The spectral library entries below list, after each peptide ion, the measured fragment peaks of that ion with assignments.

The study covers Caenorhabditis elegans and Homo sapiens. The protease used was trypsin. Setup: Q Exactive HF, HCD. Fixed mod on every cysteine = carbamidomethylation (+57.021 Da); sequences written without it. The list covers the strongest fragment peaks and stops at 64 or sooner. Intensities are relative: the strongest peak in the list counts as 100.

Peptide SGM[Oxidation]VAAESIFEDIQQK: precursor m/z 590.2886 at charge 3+
129.102|41% "y1-H2O",
130.065|11%,
130.087|33% "y1-NH3",
133.043|51%,
136.076|29%,
147.113|45% "y1",
171.077|11%,
173.128|19%,
175.087|11%,
175.119|16%,
183.113|12%,
183.149|15%,
199.071|10%,
199.181|11%,
201.124|19%,
215.139|17%,
235.108|100%,
242.149|12% "int VAA",
243.134|10%,
246.127|38%,
247.108|13%,
249.123|18%,
257.160|10% "y2-H2O",
258.144|19% "y2-NH3",
263.103|31%,
274.123|20%,
275.171|16% "y2",
277.117|15%,
280.128|10%,
292.096|24% "b3",
319.110|20%,
332.124|38%,
385.219|16% "y3-H2O",
386.203|22% "y3-NH3",
391.163|10% "b4",
392.143|23% "int FED",
403.165|15%,
403.230|13% "y3",
405.182|21%,
416.160|10%,
423.133|47%,
444.160|10%,
445.208|12%,
462.203|41% "b5",
485.309|12%,
503.706|23%,
505.227|11% "int IFED",
509.287|10%,
516.317|15% "y4",
533.241|14% "b6",
551.738|11%,
552.235|56%,
563.253|31%,
631.344|31% "y5",
644.400|30%,
699.280|12%,
760.389|26% "y6",
807.435|16%,
907.454|34% "y7",
909.350|10%,
920.530|14%,
1006.406|27%,
1007.407|35%,
1103.462|19%
Reliability: high, 99%

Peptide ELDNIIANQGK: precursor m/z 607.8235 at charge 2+
84.045|14% "Imm-E-H2O",
84.081|28% "Imm-K-NH3",
86.097|100% "Imm-L/I",
87.056|8% "Imm-N",
88.040|13% "Imm-D",
101.072|19% "Imm-Q",
102.056|22% "a1",
110.072|16%,
120.081|37%,
129.066|9%,
129.102|46% "y1-H2O",
130.087|23% "y1-NH3",
136.076|36%,
147.113|51% "y1",
157.134|8% "int IA-CO",
169.098|8%,
173.129|8%,
174.056|8%,
175.119|16%,
183.114|9%,
185.056|9%,
185.128|12% "int IA",
186.125|7% "y2-H2O",
187.071|8%,
197.129|45%,
199.072|8%,
199.181|25%,
200.139|15% "int NI-CO",
201.123|14% "int LD-CO",
202.084|7% "int DN-CO",
204.135|22% "y2",
215.139|83% "a2",
219.150|27%,
225.123|28% "b2-H2O",
228.134|15% "int NI",
229.120|7% "int LD",
230.077|33% "int DN",
243.109|10% "int NQ",
243.135|12% "b2",
247.144|36%,
262.140|32%,
298.140|15%,
314.182|8% "y3-H2O",
315.167|26% "y3-NH3",
332.193|21% "y3",
340.151|22% "b3-H2O",
343.159|18% "int LDN",
361.208|41%,
409.171|21%,
426.199|8%,
427.178|11%,
429.209|11% "y4-NH3",
446.235|25% "y4",
454.193|12% "b4-H2O",
455.177|9% "b4-NH3",
500.249|8% "y5-NH3",
517.273|65% "y5",
522.256|15%,
567.277|15% "b5-H2O",
613.331|8% "y6-NH3",
630.359|82% "y6",
743.441|10% "y7",
857.484|7% "y8",
972.520|15% "y9"
Reliability: high, 99%

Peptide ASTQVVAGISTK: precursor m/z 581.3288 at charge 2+
84.045|11% "Imm-Q-NH3",
84.081|19% "Imm-K-NH3",
86.097|43% "Imm-L/I",
88.040|8%,
101.071|11% "Imm-Q",
102.056|29%,
113.072|7%,
120.081|6%,
129.102|21% "y1-H2O",
130.050|11%,
130.087|11% "y1-NH3",
133.061|35%,
136.076|23%,
141.066|11% "b2-H2O",
143.118|11%,
147.077|19%,
147.113|37% "y1",
152.071|25%,
159.077|94% "b2",
168.066|7%,
171.114|7%,
187.072|100%,
199.072|7%,
201.124|23%,
210.051|7%,
212.103|10%,
217.082|7%,
218.114|6%,
224.103|6%,
229.118|21%,
230.114|19%,
240.134|11% "int GIS-H2O",
242.114|8% "b3-H2O",
246.145|15%,
258.145|11% "int GIS",
262.140|34%,
263.140|8%,
265.119|10%,
281.112|8%,
286.141|14%,
294.182|14%,
330.165|7%,
335.193|16% "y3",
375.226|14%,
442.764|7% "y9-H2O++",
457.253|9%,
463.254|7%,
505.298|10% "y5",
552.268|6%,
570.345|13%,
575.316|8%,
576.336|21% "y6",
675.405|30% "y7",
690.338|7%,
699.375|15%,
712.347|13%,
768.401|6%,
771.400|7%,
774.477|22% "y8",
786.412|8%,
841.394|9%,
853.400|7%,
887.457|15%,
915.455|32%
Reliability: high, 99%